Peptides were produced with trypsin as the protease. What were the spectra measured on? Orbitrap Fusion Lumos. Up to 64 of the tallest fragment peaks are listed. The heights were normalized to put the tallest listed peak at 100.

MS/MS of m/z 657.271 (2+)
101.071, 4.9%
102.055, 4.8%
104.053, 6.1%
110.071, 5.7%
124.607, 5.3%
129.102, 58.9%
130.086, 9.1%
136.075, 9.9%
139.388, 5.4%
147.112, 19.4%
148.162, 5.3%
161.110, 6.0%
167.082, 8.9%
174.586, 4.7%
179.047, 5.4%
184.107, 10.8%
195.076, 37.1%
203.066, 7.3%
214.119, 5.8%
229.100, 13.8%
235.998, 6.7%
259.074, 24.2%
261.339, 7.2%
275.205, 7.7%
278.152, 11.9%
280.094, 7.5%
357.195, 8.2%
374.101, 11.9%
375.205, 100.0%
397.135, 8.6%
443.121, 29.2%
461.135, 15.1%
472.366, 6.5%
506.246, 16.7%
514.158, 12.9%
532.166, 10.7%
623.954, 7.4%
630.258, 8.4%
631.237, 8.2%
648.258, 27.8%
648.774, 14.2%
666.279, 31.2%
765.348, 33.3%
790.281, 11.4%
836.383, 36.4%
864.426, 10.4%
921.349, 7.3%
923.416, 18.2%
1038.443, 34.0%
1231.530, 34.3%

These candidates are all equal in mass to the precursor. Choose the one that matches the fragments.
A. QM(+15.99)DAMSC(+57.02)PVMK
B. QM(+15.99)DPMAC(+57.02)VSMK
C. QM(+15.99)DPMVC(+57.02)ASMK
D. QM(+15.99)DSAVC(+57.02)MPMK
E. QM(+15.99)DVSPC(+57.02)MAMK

D. A count of matched b and y ions gives 4 for A, 4 for B, 4 for C, 10 for D and 4 for E.

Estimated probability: 99%
Identified fragments:
mz,ion
101.071,a1+
104.053,imm(M)
129.102,y1-H2O+
130.086,y1-NH3+
147.112,y1+
203.066,int DS
229.100,int MP
259.074,b2-NH3+
278.152,y2+
357.195,y3-H2O+
374.101,b3-NH3+
375.205,y3+
461.135,b4-NH3+
506.246,y4+
532.166,b5-NH3+
630.258,b6-H2O+
631.237,b6-NH3+
648.258,b6+
666.279,y5+
765.348,y6+
790.281,b7-H2O+
836.383,y7+
923.416,y8+
1038.443,y9+